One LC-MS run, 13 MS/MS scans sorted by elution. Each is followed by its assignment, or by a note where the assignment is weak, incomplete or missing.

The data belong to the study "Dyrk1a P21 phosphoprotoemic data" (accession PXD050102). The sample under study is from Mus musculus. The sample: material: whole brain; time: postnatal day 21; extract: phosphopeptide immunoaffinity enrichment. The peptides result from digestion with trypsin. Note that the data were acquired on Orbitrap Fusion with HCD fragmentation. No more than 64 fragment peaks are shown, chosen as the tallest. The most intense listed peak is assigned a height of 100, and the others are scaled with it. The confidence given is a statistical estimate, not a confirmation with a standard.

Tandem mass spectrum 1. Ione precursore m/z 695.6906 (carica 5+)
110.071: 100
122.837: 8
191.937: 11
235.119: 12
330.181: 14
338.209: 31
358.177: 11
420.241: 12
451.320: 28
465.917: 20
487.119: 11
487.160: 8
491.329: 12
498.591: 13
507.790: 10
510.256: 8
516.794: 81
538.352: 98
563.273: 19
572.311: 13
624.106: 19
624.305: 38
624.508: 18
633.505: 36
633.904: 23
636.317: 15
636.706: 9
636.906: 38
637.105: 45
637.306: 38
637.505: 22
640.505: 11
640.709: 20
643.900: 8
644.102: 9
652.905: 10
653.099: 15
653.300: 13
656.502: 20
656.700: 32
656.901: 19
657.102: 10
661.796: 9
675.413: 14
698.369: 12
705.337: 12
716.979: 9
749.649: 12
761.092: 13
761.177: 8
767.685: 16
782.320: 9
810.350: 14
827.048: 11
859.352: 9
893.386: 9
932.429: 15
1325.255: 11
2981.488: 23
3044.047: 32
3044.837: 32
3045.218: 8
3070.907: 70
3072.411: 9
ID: (+304.21)-DTDS(+79.97)TGS(+79.97)PDRDGM(+15.99)PS(+79.97)PHEPPYHSK(+304.21), probability 60%; alternatively (+304.21)-DTDST(+79.97)GS(+79.97)PDRDGM(+15.99)PS(+79.97)PHEPPYHSK(+304.21), probability 20%; alternatively (+304.21)-DTDS(+79.97)T(+79.97)GSPDRDGM(+15.99)PS(+79.97)PHEPPYHSK(+304.21), probability 10%
Source protein: Isoform 3 of SH3-containing GRB2-like protein 3-interacting protein 1 (Sgip1, Q8VD37-3) | Precursor neutral mass: 3473.417 Da
Marked peaks (best match): immonium H 110.071 | y2 538.352 | y6(2+) 516.794 | y3(2+) 338.209 | y1 451.320 | y9(3+) 465.917 | y13(2+) 932.429 | b3 636.317 | y3 675.413 | y7-H2O(2+) 572.311 | y9(2+) 698.369 | b4-H3PO4 705.337 | b1 420.241 | internal PPY 358.177 | y6-H2O(2+) 507.790

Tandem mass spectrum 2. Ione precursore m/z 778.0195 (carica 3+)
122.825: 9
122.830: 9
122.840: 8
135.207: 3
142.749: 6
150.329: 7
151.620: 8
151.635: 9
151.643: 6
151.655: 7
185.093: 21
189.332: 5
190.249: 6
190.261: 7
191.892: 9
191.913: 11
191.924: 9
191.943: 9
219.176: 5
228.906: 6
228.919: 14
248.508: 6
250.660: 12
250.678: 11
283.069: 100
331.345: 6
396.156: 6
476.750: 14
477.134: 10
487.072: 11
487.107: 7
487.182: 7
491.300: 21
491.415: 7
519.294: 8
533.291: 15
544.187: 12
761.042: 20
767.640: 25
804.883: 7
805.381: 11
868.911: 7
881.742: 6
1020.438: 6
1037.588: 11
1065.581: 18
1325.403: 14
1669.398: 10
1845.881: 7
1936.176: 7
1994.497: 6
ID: (+304.21)-HSHTAGGLPESDDQAELPS(+79.97), probability 90%
Source protein: Neuron navigator 1 (Nav1, Q8CH77) | Precursor neutral mass: 2331.037 Da
Marked peaks: y2 283.069 | y2-H3PO4 185.093 | b8 1065.581 | b8(2+) 533.291 | b7(2+) 476.750 | internal PESDD 544.187 | a8 1037.588 | b13(2+) 13C 805.381 | b14(2+) 868.911 | b13(2+) 804.883 | y3 396.156

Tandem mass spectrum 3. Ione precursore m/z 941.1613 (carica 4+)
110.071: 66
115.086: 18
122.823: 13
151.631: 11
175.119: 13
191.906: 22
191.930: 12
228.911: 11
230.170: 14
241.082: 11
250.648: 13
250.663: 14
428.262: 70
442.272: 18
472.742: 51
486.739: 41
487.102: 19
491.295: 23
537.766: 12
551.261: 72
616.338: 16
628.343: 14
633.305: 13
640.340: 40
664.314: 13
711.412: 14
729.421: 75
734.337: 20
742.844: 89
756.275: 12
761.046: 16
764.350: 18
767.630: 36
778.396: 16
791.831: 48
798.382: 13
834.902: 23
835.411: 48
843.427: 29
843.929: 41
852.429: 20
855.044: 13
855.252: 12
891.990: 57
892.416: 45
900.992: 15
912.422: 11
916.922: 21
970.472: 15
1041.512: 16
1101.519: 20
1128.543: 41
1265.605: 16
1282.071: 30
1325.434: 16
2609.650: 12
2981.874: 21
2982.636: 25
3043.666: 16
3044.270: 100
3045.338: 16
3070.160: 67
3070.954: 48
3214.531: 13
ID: (+304.21)-QSEEGHEPEAEES(+79.97)DLDSGSVHSASGWPDGPVR, probability 85%
Source protein: Chromodomain helicase DNA binding protein 3 (Chd3, B1AR17) | Precursor neutral mass: 3760.616 Da
Marked peaks: b7(2+) 551.261 | y4 428.262 | immonium H 110.071 | b5 835.411 | y11 1128.543 | b6(2+) 486.739 | y6 640.340 | y25-H3PO4(2+) 1282.071 | b7 1101.519 | b11(2+) 764.350 | y12 1265.605 | b4 778.396 | y10 1041.512 | y9 970.472 | y16(2+) 798.382 | y1 175.119 | y12(2+) 633.305 | b9(2+) 664.314

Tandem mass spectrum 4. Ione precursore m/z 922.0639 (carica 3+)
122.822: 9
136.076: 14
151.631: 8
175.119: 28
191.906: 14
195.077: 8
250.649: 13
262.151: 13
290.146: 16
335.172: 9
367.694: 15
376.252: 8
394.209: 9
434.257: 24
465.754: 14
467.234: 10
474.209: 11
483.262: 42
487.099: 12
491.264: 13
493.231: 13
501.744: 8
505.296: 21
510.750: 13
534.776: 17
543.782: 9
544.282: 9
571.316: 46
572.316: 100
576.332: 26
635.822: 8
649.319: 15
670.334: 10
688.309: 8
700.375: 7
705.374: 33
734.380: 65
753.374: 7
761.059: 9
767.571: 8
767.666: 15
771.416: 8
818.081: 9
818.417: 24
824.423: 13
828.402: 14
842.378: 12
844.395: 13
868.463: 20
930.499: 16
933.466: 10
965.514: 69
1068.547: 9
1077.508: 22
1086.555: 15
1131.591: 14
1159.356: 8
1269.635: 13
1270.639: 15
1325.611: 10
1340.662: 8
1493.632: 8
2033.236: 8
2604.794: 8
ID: (+304.21)-EHYPVSS(+79.97)PSS(+79.97)PS(+79.97)PPAQPGGVSR, probability 75%; alternatively (+304.21)-EHYPVS(+79.97)SPSS(+79.97)PS(+79.97)PPAQPGGVSR, probability 20%
Source protein: Ankyrin repeat domain-containing protein 17 (Ankrd17, Q99NH0) | Precursor neutral mass: 2763.170 Da
Marked peaks (best match): y6 572.316 | y10 965.514 | b3 734.380 | b2 571.316 | y10(2+) 483.262 | y1 175.119 | b1 434.257 | y9 868.463 | b5 930.499 | b3(2+) 367.694 | b7-H3PO4 1086.555 | b9-H3PO4 1270.639 | y12-H3PO4 1131.591 | b5(2+) 465.754 | immonium Y 136.076 | y2 262.151 | internal PPAQP 491.264 | b7-H3PO4(2+) 13C 544.282 | b7-H3PO4(2+) 543.782 | internal PPAQ 394.209 | b9-H3PO4(2+) 635.822 | y8 771.416 | y7 700.375

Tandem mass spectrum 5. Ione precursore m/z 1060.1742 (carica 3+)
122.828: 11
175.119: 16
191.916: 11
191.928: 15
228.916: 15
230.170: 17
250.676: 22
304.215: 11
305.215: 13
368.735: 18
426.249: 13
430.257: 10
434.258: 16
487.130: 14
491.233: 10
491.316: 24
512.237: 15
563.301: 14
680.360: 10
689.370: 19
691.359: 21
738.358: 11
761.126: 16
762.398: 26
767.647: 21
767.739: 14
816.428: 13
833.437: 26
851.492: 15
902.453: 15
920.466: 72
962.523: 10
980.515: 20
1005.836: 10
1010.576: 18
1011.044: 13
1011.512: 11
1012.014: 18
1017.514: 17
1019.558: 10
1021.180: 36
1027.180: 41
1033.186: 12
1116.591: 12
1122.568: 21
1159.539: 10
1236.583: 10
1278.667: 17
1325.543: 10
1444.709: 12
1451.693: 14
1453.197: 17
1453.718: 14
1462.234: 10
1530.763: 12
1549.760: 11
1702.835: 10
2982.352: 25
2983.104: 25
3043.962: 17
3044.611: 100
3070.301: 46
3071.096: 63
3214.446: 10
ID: (+304.21)-EEQAASPVAEDVGDVGVSS(+79.97)DDEK(+304.21)R with an M+1 precursor, probability 50%; alternatively (+304.21)-EEQAASPVAEDVGDVGVS(+79.97)SDDEK(+304.21)R with an M+1 precursor, probability 45%
Source protein: Phosphatidate phosphatase LPIN2 (Lpin2, Q99PI5) | Precursor neutral mass: 3177.501 Da (M+1 peak)
Marked peaks (best match): b6 920.466 | p-H3PO4(3+) 1027.180 | b5 833.437 | b4 762.398 | y7-H3PO4 1122.568 | b3 691.359 | y10-H3PO4(2+) 689.370 | y3(2+) 368.735 | y9-H3PO4 1278.667 | b7 1017.514 | b1 434.258 | y1 175.119 | internal PVAED 512.237 | b6-H2O 902.453 | y4 851.492 | b2 563.301 | tag ion 305.215 | y4(2+) 426.249 | b12 1530.763 | b8 1116.591 | y10(2+) 738.358 | y2(2+) 304.215

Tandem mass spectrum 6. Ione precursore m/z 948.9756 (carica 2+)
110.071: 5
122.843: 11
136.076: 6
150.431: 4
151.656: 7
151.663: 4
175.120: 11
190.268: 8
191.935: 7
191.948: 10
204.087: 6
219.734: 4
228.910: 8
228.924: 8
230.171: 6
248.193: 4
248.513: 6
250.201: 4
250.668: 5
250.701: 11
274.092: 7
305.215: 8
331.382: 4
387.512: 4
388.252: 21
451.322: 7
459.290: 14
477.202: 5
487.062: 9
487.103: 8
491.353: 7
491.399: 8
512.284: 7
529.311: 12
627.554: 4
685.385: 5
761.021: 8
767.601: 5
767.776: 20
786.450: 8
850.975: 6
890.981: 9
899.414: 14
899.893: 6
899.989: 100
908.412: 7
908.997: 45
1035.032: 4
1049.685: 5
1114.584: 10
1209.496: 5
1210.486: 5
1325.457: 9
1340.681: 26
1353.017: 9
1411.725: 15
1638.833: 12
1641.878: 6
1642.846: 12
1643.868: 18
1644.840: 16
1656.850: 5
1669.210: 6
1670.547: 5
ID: (+304.21)-T(+79.97)APEAQESGLPSGLR, probability 90%
Source protein: Ankyrin repeat domain 34A (Ankrd34a, B2RW11) | Precursor neutral mass: 1895.937 Da
Marked peaks: p-H3PO4(2+) 899.989 | y13 1340.681 | y14 1411.725 | b2-H3PO4 459.290 | y5 529.311 | y1 175.120 | y11 1114.584 | y8 786.450 | tag ion 305.215 | y5-NH3 512.284 | b4-H3PO4 685.385

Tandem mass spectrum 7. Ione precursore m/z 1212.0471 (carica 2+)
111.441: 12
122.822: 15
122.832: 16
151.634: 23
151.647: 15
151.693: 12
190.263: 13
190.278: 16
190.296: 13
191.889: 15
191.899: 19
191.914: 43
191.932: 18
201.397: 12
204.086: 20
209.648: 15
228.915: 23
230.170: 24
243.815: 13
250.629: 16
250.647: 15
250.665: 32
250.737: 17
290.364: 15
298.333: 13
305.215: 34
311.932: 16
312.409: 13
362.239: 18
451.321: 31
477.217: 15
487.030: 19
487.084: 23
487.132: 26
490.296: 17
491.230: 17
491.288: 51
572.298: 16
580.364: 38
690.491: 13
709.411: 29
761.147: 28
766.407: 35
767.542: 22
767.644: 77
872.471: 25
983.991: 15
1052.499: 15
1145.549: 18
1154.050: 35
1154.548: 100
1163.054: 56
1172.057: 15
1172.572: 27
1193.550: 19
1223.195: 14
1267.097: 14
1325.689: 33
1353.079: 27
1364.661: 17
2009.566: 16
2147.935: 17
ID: (+304.21)-GAGFEES(+79.97)SETGDYEEK(+304.21), probability 70%; alternatively (+304.21)-GAGFEESS(+79.97)ETGDYEEK(+304.21), probability 25%
Source protein: Microtubule-associated protein 1B (Map1b, P14873) | Precursor neutral mass: 2422.080 Da
Marked peaks (best match): p-H3PO4(2+) 1163.054 | y2 580.364 | b5 766.407 | tag ion 305.215 | y1 451.321 | y3 709.411 | y4 872.471 | b1 362.239 | b3 490.296

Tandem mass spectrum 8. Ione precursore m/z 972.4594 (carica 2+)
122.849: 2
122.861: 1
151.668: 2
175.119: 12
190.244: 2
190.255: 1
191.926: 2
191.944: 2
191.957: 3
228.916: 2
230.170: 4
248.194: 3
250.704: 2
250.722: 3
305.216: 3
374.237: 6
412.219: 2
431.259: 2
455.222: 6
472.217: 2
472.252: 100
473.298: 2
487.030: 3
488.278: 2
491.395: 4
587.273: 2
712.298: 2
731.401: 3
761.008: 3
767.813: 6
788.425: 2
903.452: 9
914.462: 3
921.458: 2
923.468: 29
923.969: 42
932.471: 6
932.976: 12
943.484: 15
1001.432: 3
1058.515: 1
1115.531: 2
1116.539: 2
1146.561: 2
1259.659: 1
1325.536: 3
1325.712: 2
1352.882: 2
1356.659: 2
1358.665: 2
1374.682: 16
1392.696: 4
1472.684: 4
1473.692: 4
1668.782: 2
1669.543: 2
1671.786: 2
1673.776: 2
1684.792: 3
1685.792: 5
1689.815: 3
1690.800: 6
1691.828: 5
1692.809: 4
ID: (+304.21)-S(+79.97)GGGSVGN(+0.98)GSVLDPAER, probability 90%
Source protein: Isoform PLEC-0,1C of Plectin (Plec, Q9QXS1-6) | Precursor neutral mass: 1942.904 Da
Marked peaks: y4 472.252 | p-H3PO4(2+) 13C 923.969 | p-H3PO4(2+) 923.468 | b13-H3PO4 1374.682 | y9 943.484 | y1 175.119 | b8-H3PO4 903.452 | y4-NH3 455.222 | b13 13C 1473.692 | b13 1472.684 | tag ion 305.216 | b8 1001.432 | b6-H3PO4 731.401 | y11 13C 1116.539 | b2-H3PO4 431.259 | b7-H3PO4 788.425 | y11 1115.531 | y14 1358.665 | y5 587.273 | b5-H2O 712.298 | b1 472.217 | b3-H3PO4 488.278 | b16-H3PO4 1671.786 | b11-H3PO4 1146.561 | b12-H3PO4 1259.659 | y10 1058.515

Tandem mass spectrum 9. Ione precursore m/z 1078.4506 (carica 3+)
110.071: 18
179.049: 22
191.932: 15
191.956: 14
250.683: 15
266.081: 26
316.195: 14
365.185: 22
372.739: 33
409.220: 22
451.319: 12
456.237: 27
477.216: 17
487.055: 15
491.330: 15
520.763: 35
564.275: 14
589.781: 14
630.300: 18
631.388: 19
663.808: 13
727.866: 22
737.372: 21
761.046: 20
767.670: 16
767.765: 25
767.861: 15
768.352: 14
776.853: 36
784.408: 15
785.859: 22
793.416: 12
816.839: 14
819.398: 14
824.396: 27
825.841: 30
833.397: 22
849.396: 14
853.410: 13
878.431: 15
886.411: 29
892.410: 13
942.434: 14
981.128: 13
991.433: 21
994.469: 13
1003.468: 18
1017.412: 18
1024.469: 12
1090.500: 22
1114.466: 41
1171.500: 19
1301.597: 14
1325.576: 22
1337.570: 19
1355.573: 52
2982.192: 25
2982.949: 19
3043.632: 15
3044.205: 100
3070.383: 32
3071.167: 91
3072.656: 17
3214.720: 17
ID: (+304.21)-S(+79.97)RTLS(+79.97)QSS(+79.97)ESGTLPSGPPGHTMEVSC(+57.02), probability 20%; alternatively (+304.21)-S(+79.97)RTLS(+79.97)QSSES(+79.97)GTLPSGPPGHTMEVSC(+57.02), probability 15%; alternatively (+304.21)-S(+79.97)RTLS(+79.97)QS(+79.97)SESGTLPSGPPGHTMEVSC(+57.02), probability 15%; alternatively (+304.21)-S(+79.97)RTLS(+79.97)QSSESGT(+79.97)LPSGPPGHTMEVSC(+57.02), probability 10%
Precursor neutral mass: 3232.330 Da
Marked peaks (best match): y13 1355.573 | y10 1114.466 | b4-H3PO4(2+) 372.739 | b5-H3PO4(2+) 456.237 | y2 266.081 | b3(2+) 365.185 | y1 179.049 | b5-H2O 991.433 | y13-H2O 1337.570 | b3-H3PO4 631.388 | immonium H 110.071 | y9 1017.412 | b3-H3PO4(2+) 316.195

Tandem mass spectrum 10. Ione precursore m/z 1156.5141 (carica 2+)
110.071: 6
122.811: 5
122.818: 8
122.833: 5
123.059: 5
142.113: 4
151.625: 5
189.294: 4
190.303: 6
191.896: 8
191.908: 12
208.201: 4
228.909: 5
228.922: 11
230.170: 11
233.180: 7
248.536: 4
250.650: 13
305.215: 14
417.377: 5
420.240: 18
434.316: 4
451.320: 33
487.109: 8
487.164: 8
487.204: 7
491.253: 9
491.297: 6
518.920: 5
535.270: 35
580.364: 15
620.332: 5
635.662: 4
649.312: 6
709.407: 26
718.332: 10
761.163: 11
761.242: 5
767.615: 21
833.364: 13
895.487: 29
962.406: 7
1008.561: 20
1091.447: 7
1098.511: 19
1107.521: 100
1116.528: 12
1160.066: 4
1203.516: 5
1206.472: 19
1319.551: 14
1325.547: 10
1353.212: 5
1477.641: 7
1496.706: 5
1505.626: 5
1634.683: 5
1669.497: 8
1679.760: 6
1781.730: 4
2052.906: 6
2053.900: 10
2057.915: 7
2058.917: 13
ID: (+304.21)-DDGGS(+79.97)DEEDIWEEK(+304.21), probability 99%
Source protein: Serine/threonine-protein phosphatase 6 regulatory subunit 3 (Ppp6r3, Q922D4) | Precursor neutral mass: 2311.014 Da
Marked peaks: p-H3PO4(2+) 1107.521 | b2 535.270 | y1 451.320 | y4 895.487 | y3 709.407 | y5 1008.561 | b9-H3PO4 1206.472 | b1 420.240 | y2 580.364 | tag ion 305.215 | b10-H3PO4 1319.551 | b6-H3PO4 833.364 | b5-H3PO4 718.332 | b7-H3PO4 962.406 | internal EEDI 487.204 | b8-H3PO4 1091.447 | y12-H3PO4 1679.760 | b4 649.312 | y9 1496.706 | b11-H3PO4 1505.626 | b12-H3PO4 1634.683

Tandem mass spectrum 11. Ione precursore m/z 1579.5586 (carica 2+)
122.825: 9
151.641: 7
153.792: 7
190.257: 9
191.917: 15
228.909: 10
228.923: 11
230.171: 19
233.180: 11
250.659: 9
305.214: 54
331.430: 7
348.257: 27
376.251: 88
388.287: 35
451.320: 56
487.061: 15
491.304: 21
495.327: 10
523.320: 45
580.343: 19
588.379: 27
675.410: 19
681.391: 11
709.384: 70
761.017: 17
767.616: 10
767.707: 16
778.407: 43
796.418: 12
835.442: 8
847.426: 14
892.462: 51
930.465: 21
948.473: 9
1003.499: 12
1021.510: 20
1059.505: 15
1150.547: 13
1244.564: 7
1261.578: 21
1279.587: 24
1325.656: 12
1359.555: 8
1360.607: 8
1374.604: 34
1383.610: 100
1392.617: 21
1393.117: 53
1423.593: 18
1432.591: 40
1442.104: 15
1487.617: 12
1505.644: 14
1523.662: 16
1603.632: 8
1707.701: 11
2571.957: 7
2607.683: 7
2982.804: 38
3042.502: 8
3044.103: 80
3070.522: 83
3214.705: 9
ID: (+304.21)-AFGES(+79.97)S(+79.97)T(+79.97)ES(+79.97)DEDEEEGC(+57.02)SHK(+304.21), probability 55%
Precursor neutral mass: 3157.103 Da
Marked peaks: b1 376.251 | b4 709.384 | y1 451.320 | tag ion 305.214 | y5 892.462 | b2 523.320 | b5-H3PO4 778.407 | y2 588.379 | a1 348.257 | y8 1279.587 | y8-H2O 1261.578 | y6 1021.510 | b3 580.343 | y3 675.410 | y10 1523.662 | y10-H2O 1505.644 | y7 1150.547 | y6-H2O 1003.499 | a4 681.391 | y12-H3PO4 1707.701 | a2 495.327 | y4 835.442

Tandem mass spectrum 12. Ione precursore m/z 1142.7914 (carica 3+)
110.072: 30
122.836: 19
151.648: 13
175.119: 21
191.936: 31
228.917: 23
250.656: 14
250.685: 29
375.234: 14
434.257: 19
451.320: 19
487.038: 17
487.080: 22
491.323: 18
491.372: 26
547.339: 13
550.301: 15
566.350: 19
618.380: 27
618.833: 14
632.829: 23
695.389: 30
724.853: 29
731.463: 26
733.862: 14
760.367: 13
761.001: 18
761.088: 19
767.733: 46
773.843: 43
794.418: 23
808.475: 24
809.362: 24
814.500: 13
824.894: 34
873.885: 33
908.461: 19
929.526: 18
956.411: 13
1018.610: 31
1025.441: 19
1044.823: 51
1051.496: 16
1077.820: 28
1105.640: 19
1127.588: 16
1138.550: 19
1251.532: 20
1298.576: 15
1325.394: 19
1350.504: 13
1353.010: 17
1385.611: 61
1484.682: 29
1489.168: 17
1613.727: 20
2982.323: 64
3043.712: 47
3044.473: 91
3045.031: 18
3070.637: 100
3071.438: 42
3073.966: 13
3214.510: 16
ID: (+304.21)-ELAIT(+79.97)DS(+79.97)EHS(+79.97)DAEVSC(+57.02)TENGTFNLSR, probability 95%
Source protein: Reticulophagy regulator 3 (Retreg3, Q9CQV4) | Precursor neutral mass: 3425.352 Da
Marked peaks: y12 1385.611 | immonium H 110.072 | y13 1484.682 | b3 618.380 | b4 731.463 | y7 794.418 | y1 175.119 | y14 1613.727 | b1 434.257 | y10 1138.550 | y8 908.461 | b6-H3PO4 929.526 | y11 1298.576 | y3 375.234 | b2 547.339 | b5-H3PO4 814.500

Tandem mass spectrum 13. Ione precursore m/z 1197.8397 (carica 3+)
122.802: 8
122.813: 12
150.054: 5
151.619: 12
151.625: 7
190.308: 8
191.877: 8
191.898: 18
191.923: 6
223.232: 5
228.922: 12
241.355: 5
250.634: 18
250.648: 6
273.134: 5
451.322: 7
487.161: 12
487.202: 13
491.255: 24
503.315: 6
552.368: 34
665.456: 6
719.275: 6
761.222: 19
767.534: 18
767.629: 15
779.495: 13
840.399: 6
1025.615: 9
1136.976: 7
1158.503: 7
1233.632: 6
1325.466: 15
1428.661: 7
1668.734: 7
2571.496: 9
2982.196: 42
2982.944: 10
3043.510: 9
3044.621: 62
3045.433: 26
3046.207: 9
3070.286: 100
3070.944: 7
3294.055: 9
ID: (+304.21)-DVMS(+79.97)DETNNEETES(+79.97)PS(+79.97)QEFVNITK(+304.21), probability 25%; alternatively (+304.21)-DVMS(+79.97)DET(+79.97)NNEETES(+79.97)PSQEFVNITK(+304.21), probability 20%; alternatively (+304.21)-DVMS(+79.97)DETNNEET(+79.97)ES(+79.97)PSQEFVNITK(+304.21), probability 15%; alternatively (+304.21)-DVMSDET(+79.97)NNEETES(+79.97)PS(+79.97)QEFVNITK(+304.21), probability 5%
Precursor neutral mass: 3590.497 Da
Marked peaks (best match): y2 552.368 | y4 779.495 | y1 451.322 | y16(2+) 1158.503 | y3 665.456